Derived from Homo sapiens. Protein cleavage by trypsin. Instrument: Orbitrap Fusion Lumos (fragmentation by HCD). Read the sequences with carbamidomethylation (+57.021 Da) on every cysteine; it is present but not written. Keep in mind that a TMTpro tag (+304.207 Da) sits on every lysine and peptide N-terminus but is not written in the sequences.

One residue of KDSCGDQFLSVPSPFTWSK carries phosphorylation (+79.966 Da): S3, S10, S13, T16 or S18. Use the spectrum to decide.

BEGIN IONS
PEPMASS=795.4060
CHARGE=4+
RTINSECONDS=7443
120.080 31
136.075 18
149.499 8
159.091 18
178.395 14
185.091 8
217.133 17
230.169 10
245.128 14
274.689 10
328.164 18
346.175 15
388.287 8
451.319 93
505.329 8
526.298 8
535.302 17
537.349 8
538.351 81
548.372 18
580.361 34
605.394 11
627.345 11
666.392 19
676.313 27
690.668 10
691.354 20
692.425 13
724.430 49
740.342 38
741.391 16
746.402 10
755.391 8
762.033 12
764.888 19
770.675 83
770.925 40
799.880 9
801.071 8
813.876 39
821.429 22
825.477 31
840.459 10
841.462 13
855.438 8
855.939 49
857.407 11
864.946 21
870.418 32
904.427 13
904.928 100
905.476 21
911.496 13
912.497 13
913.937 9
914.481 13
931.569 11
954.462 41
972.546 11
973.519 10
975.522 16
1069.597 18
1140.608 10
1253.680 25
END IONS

Supporting ion data: b7++ at 740.342, b8++ at 813.876 and b9++ at 870.418. Fit: S3, not S10. b7++ at 740.342, b8++ at 813.876 and b9++ at 870.418: consistent with S3, not with S13. There is a fit between b7++ at 740.342, b8++ at 813.876 and b9++ at 870.418 and S3, and none between b7++ at 740.342, b8++ at 813.876 and b9++ at 870.418 and T16. The modified site is S3, giving KDS[Phospho]CGDQFLSVPSPFTWSK.

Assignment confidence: high
Ion assignments: 120.080 Imm-F | 159.091 Imm-W | 185.091 internal PS | 217.133 internal PF-CO | 245.128 internal PF | 328.164 internal PFT-H2O | 346.175 internal PFT | 451.319 y1+ | 526.298 y6-H2O++ | 535.302 y6++ | 538.351 y2+ | 627.345 y8++ | 676.313 b6++ | 691.354 b7-H3PO4++ | 724.430 y3+ | 740.342 b7++ | 764.888 b8-H3PO4++ | 813.876 b8++ | 821.429 b9-H3PO4++ | 825.477 y4+ | 841.462 y12-H2O++ | 864.946 b10-H3PO4++ | 870.418 b9++ | 904.928 b10-H2O++ | 913.937 b10++ | 914.481 b11-H3PO4++ | 954.462 b11-H2O++ | 972.546 y5+ | 1069.597 y6+ | 1253.680 y8+